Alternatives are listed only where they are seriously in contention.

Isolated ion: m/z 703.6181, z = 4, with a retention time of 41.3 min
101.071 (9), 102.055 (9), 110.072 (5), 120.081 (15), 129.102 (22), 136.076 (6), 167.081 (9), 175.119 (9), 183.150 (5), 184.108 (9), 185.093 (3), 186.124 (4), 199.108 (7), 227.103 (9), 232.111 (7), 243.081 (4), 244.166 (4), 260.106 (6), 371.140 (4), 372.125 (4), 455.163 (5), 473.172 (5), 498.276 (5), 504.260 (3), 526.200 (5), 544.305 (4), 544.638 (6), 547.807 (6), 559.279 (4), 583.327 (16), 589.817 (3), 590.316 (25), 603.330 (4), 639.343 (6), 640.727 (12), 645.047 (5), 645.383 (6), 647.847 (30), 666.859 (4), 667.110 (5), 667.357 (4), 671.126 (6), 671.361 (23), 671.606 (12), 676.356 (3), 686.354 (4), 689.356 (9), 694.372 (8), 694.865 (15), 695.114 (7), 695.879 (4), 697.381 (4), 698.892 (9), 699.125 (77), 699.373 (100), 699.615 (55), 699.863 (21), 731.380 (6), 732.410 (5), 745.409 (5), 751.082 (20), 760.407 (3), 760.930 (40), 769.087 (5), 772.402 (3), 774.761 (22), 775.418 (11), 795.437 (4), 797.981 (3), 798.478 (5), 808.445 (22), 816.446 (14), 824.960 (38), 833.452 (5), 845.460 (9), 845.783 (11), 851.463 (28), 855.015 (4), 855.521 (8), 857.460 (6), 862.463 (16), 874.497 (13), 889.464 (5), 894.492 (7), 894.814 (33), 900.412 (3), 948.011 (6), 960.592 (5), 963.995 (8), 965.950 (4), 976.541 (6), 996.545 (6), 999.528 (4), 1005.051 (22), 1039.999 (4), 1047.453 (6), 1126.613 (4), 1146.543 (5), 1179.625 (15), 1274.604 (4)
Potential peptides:
1. QMETAGGKGGFVQLLEAVHEVEGIRR | 99%
Calculated mass: 2810.4497 Da
Matched intensity: 35%
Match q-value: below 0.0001
Stretches of unproven order: G6-K8, G10-F11, H19-R25
Fragment annotation: 175.119 (y1 +R), 498.276 (y8^2), 547.807 (y9^2 +V), 583.327 (y10^2 +A), 647.847 (y11^2 +E), 760.930 (y13^2 +LL), 824.960 (y14^2 +Q), 874.497 (y15^2 +V), 976.541 (y17^2 +GF), 1005.051 (y18^2 +G), 751.082 (y21^3 +GGK), 774.761 (y22^3 +A), 808.445 (y23^3 +T), 851.463 (y24^3 +E), 671.606 (y25^4 +M), 260.106 (b2 +QM), 695.879 (y12-NH3^2), 816.446 (y14-NH3^2), 996.545 (y18-NH3^2), 243.081 (b2-NH3), 371.140 (b3-H2O), 372.125 (b3-NH3), 473.172 (b4-NH3), 1047.453 (b11-NH3), 101.071 (a1), 232.111 (a2), 186.124 (int(GK)), 102.055 (imm(E)), 110.072 (imm(H)), 120.081 (imm(F))

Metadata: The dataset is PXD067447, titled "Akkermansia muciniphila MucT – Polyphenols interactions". Sampled organism(s): Akkermansia muciniphila ATCC BAA-835. Experimental condition: strain: MucT (ATCC BAA-835); material: cells; medium: basal medium; treatment: vehicle control; time: 12 h. Cleaved with trypsin. The peptide ions were fragmented by HCD; the mass spectrometer was Orbitrap Exploris 480.